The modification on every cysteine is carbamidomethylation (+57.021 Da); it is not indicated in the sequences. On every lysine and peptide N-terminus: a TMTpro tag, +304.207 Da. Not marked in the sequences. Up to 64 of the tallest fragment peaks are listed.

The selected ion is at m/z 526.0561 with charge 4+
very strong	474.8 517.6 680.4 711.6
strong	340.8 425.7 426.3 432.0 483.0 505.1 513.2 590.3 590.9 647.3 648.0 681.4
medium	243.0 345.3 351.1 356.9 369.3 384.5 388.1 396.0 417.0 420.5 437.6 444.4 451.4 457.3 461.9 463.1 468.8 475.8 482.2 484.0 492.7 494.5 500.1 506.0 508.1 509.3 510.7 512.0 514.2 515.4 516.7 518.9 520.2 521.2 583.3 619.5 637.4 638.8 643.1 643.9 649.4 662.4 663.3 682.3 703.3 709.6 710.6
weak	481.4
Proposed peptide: KINSQNQPTGIHR [confident]
Explained intensity: 31%; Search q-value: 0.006; From protein: Inositol polyphosphate 5-phosphatase OCRL (OCRL, Q01968); Residues: 163-175; Precursor neutral mass: 2100.195 Da
Peaks accounted for: 340.8 y6²⁺; 351.1 y9³⁺; 369.3 b1²⁺; 461.9 y8²⁺; 482.2 y4; 483.0 b3²⁺; 583.3 y5; 590.3 b5²⁺; 647.3 b6²⁺; 680.4 y6; 681.4 y6 M+1; 709.6 a1; 711.6 b7²⁺

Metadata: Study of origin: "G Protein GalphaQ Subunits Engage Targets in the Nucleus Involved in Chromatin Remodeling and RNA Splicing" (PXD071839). This one is from Homo sapiens. Biotin labeling (500 µM, 1 h), streptavidin pulldown, on-bead trypsin digestion, TMT10plex labeling, high-pH reversed-phase fractionation into 8 fractions; nano-LC C18 on Orbitrap Fusion with multinotch SPS-MS3; Proteome Discoverer 2.4. The sample: strain: HEK293A; material: cells; extract: streptavidin pulldown of biotinylated proteins; multiplexed conditions: Galphaq(Q209L)-TurboID, Galphaq(wild type)-TurboID, TurboID-CaaX control. Proteolysis: trypsin. Run on Orbitrap Fusion, fragmented with CID. Expect fragment mass errors of up to 0.5 m/z.